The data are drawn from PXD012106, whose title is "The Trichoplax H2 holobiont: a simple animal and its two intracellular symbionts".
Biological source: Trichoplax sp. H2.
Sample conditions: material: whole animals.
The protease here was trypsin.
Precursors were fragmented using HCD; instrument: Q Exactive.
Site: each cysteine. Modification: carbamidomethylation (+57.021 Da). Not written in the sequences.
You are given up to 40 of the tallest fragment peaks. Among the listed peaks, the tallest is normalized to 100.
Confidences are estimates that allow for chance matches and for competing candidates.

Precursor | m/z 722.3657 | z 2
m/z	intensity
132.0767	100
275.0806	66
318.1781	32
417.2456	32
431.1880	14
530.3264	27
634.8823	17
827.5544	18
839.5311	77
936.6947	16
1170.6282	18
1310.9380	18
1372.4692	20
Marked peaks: 318.1781 is y3, 417.2456 is y4, 530.3264 is y5, 839.5311 is y8, 275.0806 is b2
Possible identities: {"NCNDTPIVIVGNK": "90%"}
Elemental formula: C60H102N18O21S
Calculated mass: 1442.7188 Da
Share of listed intensity explained: 52%
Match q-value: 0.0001
Measured neutral mass: 1442.717 Da